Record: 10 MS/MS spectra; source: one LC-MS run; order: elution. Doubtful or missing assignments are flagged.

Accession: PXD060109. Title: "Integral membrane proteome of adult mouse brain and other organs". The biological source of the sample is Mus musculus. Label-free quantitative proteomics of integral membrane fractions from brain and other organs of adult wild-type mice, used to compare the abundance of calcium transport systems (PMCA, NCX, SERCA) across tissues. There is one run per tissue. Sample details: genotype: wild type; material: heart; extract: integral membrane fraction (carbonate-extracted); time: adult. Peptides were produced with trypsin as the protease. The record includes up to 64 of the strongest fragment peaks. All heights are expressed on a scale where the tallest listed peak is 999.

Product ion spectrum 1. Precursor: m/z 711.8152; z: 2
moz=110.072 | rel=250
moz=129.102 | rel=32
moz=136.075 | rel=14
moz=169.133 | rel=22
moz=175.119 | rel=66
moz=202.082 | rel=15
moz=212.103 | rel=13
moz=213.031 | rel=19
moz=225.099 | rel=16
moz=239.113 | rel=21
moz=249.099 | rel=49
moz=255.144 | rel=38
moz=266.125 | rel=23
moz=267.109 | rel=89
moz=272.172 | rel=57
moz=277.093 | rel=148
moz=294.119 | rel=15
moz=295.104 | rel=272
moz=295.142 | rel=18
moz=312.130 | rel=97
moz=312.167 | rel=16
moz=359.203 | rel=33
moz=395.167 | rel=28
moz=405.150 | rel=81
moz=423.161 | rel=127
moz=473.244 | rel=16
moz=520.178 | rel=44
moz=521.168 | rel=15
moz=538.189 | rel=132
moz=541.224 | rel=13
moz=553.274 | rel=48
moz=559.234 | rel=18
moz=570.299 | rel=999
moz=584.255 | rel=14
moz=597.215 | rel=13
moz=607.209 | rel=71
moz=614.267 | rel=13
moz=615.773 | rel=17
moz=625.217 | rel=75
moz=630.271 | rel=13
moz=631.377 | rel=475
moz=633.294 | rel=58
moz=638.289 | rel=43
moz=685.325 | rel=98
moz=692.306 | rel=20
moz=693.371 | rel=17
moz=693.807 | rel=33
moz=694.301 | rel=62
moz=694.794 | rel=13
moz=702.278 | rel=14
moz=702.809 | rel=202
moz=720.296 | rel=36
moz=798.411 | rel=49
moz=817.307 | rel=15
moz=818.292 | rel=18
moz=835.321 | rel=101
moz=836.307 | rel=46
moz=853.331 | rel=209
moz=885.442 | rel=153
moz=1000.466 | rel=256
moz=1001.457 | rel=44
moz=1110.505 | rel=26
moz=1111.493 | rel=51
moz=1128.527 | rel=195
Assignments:
| m/z | ion |
|---|---|
| 110.072 | imm H |
| 175.119 | y1 |
| 202.082 | int. NS |
| 212.103 | int. PN |
| 255.144 | y2-NH3 |
| 266.125 | int. HQ |
| 267.109 | a2 |
| 272.172 | y2 |
| 277.093 | b2-H2O |
| 295.104 | b2 |
| 359.203 | y3 |
| 395.167 | a3 |
| 405.150 | b3-H2O |
| 423.161 | b3 |
| 473.244 | y4 |
| 520.178 | b4-H2O |
| 521.168 | b4-NH3 |
| 538.189 | b4 |
| 553.274 | y5-NH3 |
| 570.299 | y5 |
| 607.209 | b5-H2O |
| 625.217 | b5 |
| 633.294 | y11++ |
| 685.325 | y6 |
| 702.809 | p-H2O++ |
| 720.296 | b6-H2O |
| 798.411 | y7 |
| 835.321 | b7-H2O |
| 836.307 | b7-NH3 |
| 853.331 | b7 |
| 885.442 | y8 |
| 1000.466 | y9 |
| 1111.493 | y10-NH3 |
| 1128.527 | y10 |
What it could be:
1. (+27.99)-EHQDSLDPNSPR | high
Formula: C57H87N19O24 | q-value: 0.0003 | Organism: Mus musculus

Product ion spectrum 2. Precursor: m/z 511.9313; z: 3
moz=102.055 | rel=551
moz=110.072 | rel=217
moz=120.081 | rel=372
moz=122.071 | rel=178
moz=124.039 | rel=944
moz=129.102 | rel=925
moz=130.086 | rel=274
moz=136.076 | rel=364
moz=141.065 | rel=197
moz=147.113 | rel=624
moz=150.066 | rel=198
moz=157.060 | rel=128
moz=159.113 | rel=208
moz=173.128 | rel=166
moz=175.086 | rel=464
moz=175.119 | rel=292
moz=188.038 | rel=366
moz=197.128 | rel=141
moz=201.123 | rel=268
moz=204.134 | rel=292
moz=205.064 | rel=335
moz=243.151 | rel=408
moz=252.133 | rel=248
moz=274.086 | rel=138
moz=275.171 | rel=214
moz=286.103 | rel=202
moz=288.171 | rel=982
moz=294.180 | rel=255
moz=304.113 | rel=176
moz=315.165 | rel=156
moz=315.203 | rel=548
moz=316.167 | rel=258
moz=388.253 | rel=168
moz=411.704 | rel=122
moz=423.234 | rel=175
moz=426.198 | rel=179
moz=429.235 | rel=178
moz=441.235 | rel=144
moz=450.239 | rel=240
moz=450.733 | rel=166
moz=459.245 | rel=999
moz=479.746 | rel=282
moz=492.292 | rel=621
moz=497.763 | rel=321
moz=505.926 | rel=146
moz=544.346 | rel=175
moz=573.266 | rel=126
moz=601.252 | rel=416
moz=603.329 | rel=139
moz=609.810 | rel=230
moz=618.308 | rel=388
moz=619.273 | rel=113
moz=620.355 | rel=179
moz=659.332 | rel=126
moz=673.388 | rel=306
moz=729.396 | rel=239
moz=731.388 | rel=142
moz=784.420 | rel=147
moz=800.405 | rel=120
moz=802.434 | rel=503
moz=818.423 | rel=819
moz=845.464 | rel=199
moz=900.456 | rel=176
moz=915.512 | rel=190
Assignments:
| m/z | ion |
|---|---|
| 102.055 | imm E |
| 129.102 | y1-H2O |
| 130.086 | y1-NH3 |
| 147.113 | y1 |
| 175.086 | a1 |
| 201.123 | y2-NH3 |
| 286.103 | int. SSE-H2O |
| 288.171 | a2 |
| 304.113 | int. SSE |
| 315.203 | y3 |
| 316.167 | b2 |
| 505.926 | p-H2O+++ |
| 544.346 | y5 |
| 609.810 | y11++ |
| 619.273 | b5 |
| 673.388 | y6 |
| 784.420 | y7-H2O |
| 802.434 | y7 |
| 915.512 | y8 |
What it could be:
1. W(+15.99)LSSEIEETKPAK | moderate

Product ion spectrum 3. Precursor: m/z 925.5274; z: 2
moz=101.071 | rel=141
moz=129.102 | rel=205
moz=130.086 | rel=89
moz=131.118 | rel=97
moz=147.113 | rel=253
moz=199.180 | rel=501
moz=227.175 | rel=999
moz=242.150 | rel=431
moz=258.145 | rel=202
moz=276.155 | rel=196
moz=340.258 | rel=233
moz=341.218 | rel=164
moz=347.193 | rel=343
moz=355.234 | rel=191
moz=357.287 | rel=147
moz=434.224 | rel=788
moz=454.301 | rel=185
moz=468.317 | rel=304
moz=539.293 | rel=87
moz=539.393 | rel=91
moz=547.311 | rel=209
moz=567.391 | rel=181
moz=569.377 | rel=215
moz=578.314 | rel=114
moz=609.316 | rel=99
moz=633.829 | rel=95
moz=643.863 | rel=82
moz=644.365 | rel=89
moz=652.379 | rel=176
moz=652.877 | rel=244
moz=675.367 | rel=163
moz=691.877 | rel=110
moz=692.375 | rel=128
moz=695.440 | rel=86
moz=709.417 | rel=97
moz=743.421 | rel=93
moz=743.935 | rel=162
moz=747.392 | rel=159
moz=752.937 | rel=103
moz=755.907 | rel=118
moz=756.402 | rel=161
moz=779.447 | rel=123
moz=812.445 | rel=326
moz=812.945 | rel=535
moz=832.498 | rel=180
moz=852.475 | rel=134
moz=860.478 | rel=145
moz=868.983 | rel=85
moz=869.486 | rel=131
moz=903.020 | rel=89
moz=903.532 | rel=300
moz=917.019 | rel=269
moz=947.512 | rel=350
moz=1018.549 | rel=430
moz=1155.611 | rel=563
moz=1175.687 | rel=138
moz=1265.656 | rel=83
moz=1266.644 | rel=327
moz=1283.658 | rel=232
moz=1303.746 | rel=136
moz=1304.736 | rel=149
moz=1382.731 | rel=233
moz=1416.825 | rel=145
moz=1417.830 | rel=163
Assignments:
| m/z | ion |
|---|---|
| 101.071 | imm Q |
| 199.180 | a2 |
| 227.175 | b2 |
| 340.258 | b3 |
| 341.218 | int. LQV |
| 355.234 | int. LLQ |
| 454.301 | int. LLQV |
| 468.317 | b4 |
| 539.393 | a5 |
| 567.391 | b5 |
| 578.314 | y11++ |
| 633.829 | y12-NH3++ |
| 691.877 | y13++ |
| 692.375 | y13++ iso1 |
| 695.440 | b6 |
| 747.392 | y14-NH3++ |
| 755.907 | y14++ |
| 756.402 | y14++ iso1 |
| 812.445 | y15++ |
| 812.945 | y15++ iso1 |
| 860.478 | y16-NH3++ |
| 868.983 | y16++ |
| 869.486 | y16++ iso1 |
| 917.019 | p-NH3++ |
| 1155.611 | y11 |
| 1265.656 | y12-H2O |
| 1266.644 | y12-NH3 |
| 1283.658 | y12 |
| 1382.731 | y13 |
What it could be:
1. LLLQVQASSKQIS(-18.01)PEAR | very low
2. LLLQVQAS(-18.01)SKQISPEAR | very low
3. LLLQVQASS(-18.01)KQISPEAR | very low
4. LLLQVQASSKQISPE(-18.01)AR | very low
Localization is not certain.

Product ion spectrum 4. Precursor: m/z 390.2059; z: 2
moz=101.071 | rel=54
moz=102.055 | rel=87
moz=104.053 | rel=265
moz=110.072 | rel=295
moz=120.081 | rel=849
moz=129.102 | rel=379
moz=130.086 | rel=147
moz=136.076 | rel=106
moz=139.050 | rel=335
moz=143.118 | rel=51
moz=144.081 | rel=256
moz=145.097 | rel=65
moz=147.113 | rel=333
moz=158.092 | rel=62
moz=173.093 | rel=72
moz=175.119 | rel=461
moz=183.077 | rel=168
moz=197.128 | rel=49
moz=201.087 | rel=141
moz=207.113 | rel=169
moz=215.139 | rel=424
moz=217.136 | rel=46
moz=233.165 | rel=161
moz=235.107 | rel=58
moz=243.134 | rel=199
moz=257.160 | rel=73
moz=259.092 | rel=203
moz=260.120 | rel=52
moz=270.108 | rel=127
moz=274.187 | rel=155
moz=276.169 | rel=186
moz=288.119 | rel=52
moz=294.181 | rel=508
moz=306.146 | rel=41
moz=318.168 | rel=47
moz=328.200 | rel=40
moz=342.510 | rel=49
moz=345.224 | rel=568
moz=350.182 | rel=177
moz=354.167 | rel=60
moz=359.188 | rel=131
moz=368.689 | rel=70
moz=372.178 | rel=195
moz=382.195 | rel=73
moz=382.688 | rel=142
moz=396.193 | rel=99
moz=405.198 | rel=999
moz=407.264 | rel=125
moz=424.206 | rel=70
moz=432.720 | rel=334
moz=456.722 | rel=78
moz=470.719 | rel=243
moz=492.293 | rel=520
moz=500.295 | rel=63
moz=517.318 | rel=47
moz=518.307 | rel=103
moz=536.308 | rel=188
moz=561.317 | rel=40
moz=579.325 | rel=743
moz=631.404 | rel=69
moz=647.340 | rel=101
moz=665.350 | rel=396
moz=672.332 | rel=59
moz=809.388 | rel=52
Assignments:
| m/z | ion |
|---|---|
| 102.055 | a1 |
| 120.081 | imm F |
| 158.092 | y1-NH3 |
| 173.093 | a2 |
| 175.119 | y1 |
| 183.077 | b2-H2O |
| 201.087 | b2 |
| 257.160 | y2-NH3 |
| 270.108 | b3-H2O |
| 274.187 | y2 |
| 288.119 | b3 |
| 306.146 | int. ASF |
| 328.200 | y3-NH3 |
| 345.224 | y3 |
| 492.293 | y4 |
| 561.317 | y5-H2O |
| 579.325 | y5 |
What it could be:
1. (+27.99)-TASFAVR | moderate
2. T(+27.99)ASFAVR | very low
Localization is not certain.
Organism: Mus musculus

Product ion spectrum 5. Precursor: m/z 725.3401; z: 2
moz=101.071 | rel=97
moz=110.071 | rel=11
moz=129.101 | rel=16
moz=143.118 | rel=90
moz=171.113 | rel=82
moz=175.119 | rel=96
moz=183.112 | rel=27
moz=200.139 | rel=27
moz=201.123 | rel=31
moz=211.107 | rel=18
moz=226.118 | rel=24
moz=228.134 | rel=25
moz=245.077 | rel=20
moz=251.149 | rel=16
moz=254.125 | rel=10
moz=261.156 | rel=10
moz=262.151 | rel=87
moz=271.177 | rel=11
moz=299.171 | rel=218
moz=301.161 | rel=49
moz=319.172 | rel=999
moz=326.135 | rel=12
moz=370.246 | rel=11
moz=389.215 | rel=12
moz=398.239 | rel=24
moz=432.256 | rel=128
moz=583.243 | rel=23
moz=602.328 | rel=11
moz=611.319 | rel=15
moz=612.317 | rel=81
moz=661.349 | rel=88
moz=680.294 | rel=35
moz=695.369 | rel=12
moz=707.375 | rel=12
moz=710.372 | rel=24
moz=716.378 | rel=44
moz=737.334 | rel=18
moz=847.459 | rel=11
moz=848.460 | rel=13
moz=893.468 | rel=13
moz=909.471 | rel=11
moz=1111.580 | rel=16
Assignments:
| m/z | ion |
|---|---|
| 101.071 | imm Q |
| 143.118 | a2 |
| 171.113 | b2 |
| 175.119 | y1 |
| 200.139 | int. QV-CO |
| 228.134 | int. QV |
| 262.151 | y2 |
| 271.177 | a3 |
| 299.171 | b3 |
| 301.161 | y3-H2O |
| 319.172 | y3 |
| 370.246 | a4 |
| 398.239 | b4 |
| 432.256 | y4 |
What it could be:
1. GIQVSNNGPC(+47.98)LGSR | high
Formula: C56H96N20O23S | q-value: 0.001 | Organism: Mus musculus

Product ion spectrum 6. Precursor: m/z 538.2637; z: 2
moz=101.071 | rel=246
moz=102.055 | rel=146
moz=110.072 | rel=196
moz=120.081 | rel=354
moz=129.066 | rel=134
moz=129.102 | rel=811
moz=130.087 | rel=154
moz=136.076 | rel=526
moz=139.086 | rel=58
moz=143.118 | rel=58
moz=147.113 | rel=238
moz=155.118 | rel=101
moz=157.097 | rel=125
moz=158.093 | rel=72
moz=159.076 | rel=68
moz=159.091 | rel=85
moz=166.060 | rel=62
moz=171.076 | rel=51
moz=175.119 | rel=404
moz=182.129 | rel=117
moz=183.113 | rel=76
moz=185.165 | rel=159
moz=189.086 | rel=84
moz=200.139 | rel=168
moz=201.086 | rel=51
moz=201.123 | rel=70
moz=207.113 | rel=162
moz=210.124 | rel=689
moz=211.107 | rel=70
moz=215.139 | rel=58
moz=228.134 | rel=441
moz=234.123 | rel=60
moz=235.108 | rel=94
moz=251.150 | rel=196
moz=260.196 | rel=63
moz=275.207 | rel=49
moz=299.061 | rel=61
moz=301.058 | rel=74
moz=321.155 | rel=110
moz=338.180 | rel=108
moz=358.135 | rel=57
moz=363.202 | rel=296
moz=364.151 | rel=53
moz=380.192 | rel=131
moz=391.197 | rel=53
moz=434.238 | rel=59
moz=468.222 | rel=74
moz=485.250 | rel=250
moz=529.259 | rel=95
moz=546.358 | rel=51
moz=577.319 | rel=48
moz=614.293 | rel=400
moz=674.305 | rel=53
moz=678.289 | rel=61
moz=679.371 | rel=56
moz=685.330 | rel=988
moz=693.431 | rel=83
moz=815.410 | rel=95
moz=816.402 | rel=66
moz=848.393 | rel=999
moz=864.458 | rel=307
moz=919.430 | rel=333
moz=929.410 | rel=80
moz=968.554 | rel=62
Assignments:
| m/z | ion |
|---|---|
| 102.055 | imm E |
| 120.081 | imm F |
| 129.102 | a1 |
| 136.076 | imm Y |
| 157.097 | b1 |
| 158.093 | y1-NH3 |
| 175.119 | y1 |
| 200.139 | a2 |
| 201.086 | int. AE |
| 207.113 | int. AY-CO |
| 210.124 | b2-H2O |
| 211.107 | b2-NH3 |
| 228.134 | b2 |
| 235.108 | int. AY |
| 321.155 | y2-NH3 |
| 338.180 | y2 |
| 363.202 | a3 |
| 364.151 | int. YAE |
| 391.197 | b3 |
| 468.222 | y3-NH3 |
| 485.250 | y3 |
| 529.259 | p-H2O++ |
| 614.293 | y4 |
| 685.330 | y5 |
| 848.393 | y6 |
| 919.430 | y7 |
What it could be:
1. (+27.99)-KAYAEFYR | high
Formula: C51H70N12O14 | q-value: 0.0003 | Organism: Mus musculus

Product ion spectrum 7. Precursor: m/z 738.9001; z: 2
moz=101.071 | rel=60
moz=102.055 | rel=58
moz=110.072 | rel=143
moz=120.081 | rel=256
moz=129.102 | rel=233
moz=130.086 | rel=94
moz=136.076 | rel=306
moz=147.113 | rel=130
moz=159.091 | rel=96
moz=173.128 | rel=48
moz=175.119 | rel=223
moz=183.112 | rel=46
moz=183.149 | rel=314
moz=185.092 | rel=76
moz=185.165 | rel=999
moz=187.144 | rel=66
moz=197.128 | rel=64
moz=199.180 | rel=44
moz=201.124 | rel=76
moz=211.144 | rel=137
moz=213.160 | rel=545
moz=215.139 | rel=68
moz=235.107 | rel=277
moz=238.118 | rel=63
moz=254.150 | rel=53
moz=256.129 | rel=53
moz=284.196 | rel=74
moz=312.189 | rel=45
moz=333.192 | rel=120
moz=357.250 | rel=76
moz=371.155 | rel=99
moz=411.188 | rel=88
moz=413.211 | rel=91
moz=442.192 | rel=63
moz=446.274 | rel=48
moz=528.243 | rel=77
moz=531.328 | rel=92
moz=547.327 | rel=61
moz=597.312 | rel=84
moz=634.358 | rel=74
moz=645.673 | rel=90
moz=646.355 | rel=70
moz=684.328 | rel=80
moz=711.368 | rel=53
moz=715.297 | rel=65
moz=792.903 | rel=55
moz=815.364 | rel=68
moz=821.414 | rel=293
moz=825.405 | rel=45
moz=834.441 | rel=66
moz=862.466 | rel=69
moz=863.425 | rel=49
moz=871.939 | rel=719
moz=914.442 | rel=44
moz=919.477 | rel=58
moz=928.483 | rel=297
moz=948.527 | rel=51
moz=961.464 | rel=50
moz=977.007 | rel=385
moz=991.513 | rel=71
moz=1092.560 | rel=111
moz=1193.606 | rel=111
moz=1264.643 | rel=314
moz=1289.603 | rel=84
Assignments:
| m/z | ion |
|---|---|
| 102.055 | imm E |
| 129.102 | y1-H2O |
| 130.086 | y1-NH3 |
| 147.113 | y1 |
| 159.091 | imm W |
| 185.165 | a2 |
| 213.160 | b2 |
| 284.196 | b3 |
| 333.192 | y2 |
| 446.274 | y3 |
| 547.327 | y4 |
| 597.312 | y10++ |
| 634.358 | y5 |
| 862.466 | y7 |
| 991.513 | y8 |
| 1092.560 | y9 |
| 1193.606 | y10 |
| 1264.643 | y11 |
What it could be:
1. VIATTES(+27.99)LSTLWK | high
Formula: C67H109N15O22 | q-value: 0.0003 | Organism: Mus musculus

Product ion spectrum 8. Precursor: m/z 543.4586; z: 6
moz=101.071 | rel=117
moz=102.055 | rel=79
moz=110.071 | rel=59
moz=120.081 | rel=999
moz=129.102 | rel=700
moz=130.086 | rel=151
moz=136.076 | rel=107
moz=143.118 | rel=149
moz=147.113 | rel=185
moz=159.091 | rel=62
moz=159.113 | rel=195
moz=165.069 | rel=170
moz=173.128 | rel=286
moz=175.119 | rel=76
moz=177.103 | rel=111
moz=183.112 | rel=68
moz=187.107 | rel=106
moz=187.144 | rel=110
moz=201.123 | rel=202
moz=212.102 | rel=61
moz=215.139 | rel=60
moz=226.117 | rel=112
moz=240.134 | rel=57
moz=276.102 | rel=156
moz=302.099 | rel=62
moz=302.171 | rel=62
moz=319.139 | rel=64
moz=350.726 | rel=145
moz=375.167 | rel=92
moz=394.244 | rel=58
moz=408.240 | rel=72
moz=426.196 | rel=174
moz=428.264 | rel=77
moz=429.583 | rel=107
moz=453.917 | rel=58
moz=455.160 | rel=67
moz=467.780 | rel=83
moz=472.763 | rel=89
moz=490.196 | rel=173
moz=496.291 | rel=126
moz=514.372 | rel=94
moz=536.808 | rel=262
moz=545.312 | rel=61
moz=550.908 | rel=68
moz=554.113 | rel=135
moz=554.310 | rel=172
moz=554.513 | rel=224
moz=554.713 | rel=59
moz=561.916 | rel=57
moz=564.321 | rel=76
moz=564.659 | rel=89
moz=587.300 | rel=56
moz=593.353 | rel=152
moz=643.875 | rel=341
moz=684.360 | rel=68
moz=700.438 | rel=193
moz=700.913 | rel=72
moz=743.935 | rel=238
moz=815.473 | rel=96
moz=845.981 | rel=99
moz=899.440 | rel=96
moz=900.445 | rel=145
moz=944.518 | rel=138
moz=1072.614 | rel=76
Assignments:
| m/z | ion |
|---|---|
| 101.071 | imm Q |
| 102.055 | imm E |
| 110.071 | imm H |
| 136.076 | imm Y |
| 175.119 | y1 |
| 187.144 | a2 |
| 215.139 | b2 |
| 408.240 | y6++ |
| 472.763 | y7++ |
| 536.808 | y8++ |
| 815.473 | y6 |
| 944.518 | y7 |
| 1072.614 | y8 |
What it could be:
1. TLVQQLYTTLC(+57.02)IEQHQLNKER(+14.02)ELVER | very low
2. TLVQQLYTTLC(+57.02)IEQHQLNKERE(+14.02)LVER | very low
3. TLVQQLYTTLC(+57.02)IEQHQLNKERELVE(+14.02)R | very low
Localization is not certain.

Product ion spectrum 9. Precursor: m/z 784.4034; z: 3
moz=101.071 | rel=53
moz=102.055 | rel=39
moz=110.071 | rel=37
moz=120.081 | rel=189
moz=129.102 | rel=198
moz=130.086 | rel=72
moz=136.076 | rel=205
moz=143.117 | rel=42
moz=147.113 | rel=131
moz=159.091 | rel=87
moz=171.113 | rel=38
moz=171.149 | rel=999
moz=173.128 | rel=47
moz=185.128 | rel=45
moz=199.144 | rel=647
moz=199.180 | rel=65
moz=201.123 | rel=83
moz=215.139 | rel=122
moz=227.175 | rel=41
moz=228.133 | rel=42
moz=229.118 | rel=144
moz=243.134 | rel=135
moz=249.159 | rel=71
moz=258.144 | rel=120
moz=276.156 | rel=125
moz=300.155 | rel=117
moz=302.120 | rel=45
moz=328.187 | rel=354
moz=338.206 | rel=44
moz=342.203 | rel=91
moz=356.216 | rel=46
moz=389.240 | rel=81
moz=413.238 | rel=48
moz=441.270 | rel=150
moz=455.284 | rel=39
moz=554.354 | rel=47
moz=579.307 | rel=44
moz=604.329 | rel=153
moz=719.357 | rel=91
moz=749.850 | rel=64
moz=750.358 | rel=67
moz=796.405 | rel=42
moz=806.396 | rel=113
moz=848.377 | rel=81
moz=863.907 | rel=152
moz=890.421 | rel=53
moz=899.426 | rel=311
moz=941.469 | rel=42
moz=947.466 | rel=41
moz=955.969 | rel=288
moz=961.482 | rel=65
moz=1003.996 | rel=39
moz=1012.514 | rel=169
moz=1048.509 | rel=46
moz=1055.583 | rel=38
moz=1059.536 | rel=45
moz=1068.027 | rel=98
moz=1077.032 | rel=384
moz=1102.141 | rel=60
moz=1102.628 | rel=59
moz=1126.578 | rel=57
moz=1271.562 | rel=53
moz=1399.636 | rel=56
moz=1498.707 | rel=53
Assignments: no ion series assigned
What it could be: no confident match

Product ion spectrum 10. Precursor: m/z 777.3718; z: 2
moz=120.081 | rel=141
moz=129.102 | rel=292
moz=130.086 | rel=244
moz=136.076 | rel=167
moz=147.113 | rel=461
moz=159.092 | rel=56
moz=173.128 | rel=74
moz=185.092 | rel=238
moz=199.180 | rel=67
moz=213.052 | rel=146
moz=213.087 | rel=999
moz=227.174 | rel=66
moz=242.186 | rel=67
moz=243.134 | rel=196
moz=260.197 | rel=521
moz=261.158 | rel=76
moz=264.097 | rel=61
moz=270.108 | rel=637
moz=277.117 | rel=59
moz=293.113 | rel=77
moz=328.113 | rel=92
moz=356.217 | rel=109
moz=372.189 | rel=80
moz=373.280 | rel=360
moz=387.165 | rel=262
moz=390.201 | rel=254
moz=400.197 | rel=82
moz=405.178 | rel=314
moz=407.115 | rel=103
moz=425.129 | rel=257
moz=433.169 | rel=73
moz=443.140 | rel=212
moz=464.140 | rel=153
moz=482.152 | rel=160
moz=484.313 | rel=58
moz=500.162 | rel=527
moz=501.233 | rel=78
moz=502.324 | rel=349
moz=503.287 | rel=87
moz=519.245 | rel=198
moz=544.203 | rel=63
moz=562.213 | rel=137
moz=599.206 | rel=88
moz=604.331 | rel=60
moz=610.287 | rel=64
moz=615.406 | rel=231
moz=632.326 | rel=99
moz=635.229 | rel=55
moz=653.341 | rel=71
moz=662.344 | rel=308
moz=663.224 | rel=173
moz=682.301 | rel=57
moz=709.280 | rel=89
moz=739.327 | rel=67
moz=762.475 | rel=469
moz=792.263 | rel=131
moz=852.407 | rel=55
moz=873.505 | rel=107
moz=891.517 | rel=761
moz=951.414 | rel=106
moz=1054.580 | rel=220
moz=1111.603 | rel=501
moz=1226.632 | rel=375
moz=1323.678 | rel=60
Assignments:
| m/z | ion |
|---|---|
| 120.081 | imm F |
| 129.102 | y1-H2O |
| 130.086 | y1-NH3 |
| 136.076 | imm Y |
| 147.113 | y1 |
| 185.092 | int. DP-CO |
| 199.180 | int. IL-CO |
| 213.052 | b2-H2O |
| 213.087 | int. DP |
| 227.174 | int. IL |
| 242.186 | y2-H2O |
| 243.134 | int. LE |
| 260.197 | y2 |
| 261.158 | int. FL |
| 270.108 | int. PDG |
| 277.117 | int. EF |
| 293.113 | int. YE |
| 328.113 | b3 |
| 356.217 | int. LEI |
| 372.189 | int. EFL-H2O |
| 373.280 | y3 |
| 390.201 | int. EFL |
| 425.129 | b4-H2O |
| 433.169 | int. PDGY |
| 443.140 | b4 |
| 482.152 | b5-H2O |
| 484.313 | y4-H2O |
| 500.162 | b5 |
| 502.324 | y4 |
| 503.287 | int. FLEI |
| 519.245 | int. EFLE |
| 562.213 | int. PDGYE |
| 615.406 | y5 |
| 635.229 | a6 |
| 653.341 | y11-H2O++ |
| 662.344 | y11++ |
| 663.224 | b6 |
| 709.280 | int. PDGYEF |
| 762.475 | y6 |
| 792.263 | b7 |
| 873.505 | y7-H2O |
| 891.517 | y7 |
| 1054.580 | y8 |
| 1111.603 | y9 |
| 1226.632 | y10 |
| 1323.678 | y11 |
What it could be:
1. (+27.99)-SDPDGYEFLEILK | high
Formula: C71H104N14O25 | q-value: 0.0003 | Organism: Mus musculus